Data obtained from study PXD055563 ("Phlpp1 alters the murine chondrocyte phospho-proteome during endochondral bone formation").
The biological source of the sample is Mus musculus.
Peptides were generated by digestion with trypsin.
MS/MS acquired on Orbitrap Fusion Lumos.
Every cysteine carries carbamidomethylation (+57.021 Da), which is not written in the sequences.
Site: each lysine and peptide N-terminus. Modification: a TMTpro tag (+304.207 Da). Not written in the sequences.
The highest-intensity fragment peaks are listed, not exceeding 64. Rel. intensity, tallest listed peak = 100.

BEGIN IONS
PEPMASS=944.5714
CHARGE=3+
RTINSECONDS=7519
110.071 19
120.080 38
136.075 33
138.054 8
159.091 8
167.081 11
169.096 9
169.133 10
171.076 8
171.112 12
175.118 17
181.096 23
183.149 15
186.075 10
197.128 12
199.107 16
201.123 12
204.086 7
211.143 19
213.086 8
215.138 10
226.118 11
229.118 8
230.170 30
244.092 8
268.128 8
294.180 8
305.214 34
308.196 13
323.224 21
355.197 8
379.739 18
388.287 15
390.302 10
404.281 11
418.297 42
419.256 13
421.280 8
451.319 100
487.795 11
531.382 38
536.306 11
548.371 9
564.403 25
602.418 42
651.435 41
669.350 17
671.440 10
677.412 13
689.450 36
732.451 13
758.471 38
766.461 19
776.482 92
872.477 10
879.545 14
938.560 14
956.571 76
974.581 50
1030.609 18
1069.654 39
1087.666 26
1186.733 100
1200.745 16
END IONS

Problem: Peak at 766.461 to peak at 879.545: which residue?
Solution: Observed difference: 113.084. Matching residue: leucine or isoleucine (L/I). Residue mass: 113.084.

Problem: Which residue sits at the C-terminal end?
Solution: The residue is lysine (K).

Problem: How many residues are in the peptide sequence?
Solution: Peptide length = 22 residues.

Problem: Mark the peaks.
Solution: 171.112 -> int(GI) | 181.096 -> int(PT-H2O) | 183.149 -> int(PL-CO) | 197.128 -> int(TL-H2O) | 199.107 -> int(PT) | 201.123 -> int(IS) | 211.143 -> int(PL) | 215.138 -> int(TL) | 229.118 -> int(LD) | 305.214 -> intact tag | 308.196 -> int(PPL) | 390.302 -> a1 | 418.297 -> b1 | 421.280 -> int(PPLL) | 451.319 -> y1 | 531.382 -> b2 | 536.306 -> int(PPLLD) | 564.403 -> y2 | 602.418 -> b3 | 651.435 -> y3 | 671.440 -> b4-H2O | 689.450 -> b4 | 758.471 -> b5-H2O | 766.461 -> y4 | 776.482 -> b5 | 879.545 -> y5 | 938.560 -> parent-H2O+++ | 956.571 -> b7-H2O | 974.581 -> b7 | 1069.654 -> b8-H2O | 1087.666 -> b8 | 1186.733 -> y8 | 1200.745 -> b9

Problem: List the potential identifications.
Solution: LIASSPTLISGITSPPLLDSIK (confidence 0.99)